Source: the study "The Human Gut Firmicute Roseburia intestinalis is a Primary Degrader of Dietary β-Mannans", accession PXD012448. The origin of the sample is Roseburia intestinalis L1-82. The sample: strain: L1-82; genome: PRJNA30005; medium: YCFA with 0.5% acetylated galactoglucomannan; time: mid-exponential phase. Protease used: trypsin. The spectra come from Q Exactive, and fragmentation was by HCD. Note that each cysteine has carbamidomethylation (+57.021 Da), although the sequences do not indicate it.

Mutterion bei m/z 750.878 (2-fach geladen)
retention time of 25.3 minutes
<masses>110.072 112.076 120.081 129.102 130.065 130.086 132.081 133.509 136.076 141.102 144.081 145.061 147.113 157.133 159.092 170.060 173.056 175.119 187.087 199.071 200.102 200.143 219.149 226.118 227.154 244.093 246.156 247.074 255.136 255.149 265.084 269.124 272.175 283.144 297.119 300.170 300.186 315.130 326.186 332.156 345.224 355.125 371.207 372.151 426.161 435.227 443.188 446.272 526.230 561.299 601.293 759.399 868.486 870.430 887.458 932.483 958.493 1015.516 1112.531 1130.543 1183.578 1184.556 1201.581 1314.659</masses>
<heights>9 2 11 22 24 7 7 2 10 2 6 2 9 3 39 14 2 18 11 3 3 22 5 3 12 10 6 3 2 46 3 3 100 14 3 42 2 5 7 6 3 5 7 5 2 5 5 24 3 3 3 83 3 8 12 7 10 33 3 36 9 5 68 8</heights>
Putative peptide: WLAN(deam)GAQPTDTVAR, probability 99%
Elemental formula: C65H101N19O22; Calculated mass: 1499.7369 Da; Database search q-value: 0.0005; Protein match: Small ribosomal subunit protein bS16 (rpsP, C7GEV6); Location: 59-72; Stretches of unproven order: P8-T9
Peak labels: 145.061 -> int(N(deam)G-CO); 159.092 -> W immonium; 173.056 -> int(N(deam)G); 175.119 -> y1; 200.102 -> int(AQ); 226.118 -> int(QP); 244.093 -> int(AN(deam)G); 246.156 -> y2; 272.175 -> a2; 300.170 -> b2; 315.130 -> int(AN(deam)GA); 345.224 -> y3; 371.207 -> b3; 372.151 -> int(N(deam)GAQ); 435.227 -> y8-H2O++; 446.272 -> y4; 526.230 -> b5-NH3; 561.299 -> y5; 601.293 -> y12++; 759.399 -> y7; 870.430 -> y8-NH3; 887.458 -> y8; 958.493 -> y9; 1015.516 -> y10; 1112.531 -> y11-H2O; 1130.543 -> y11; 1183.578 -> y12-H2O; 1184.556 -> y12-NH3; 1201.581 -> y12; 1314.659 -> y13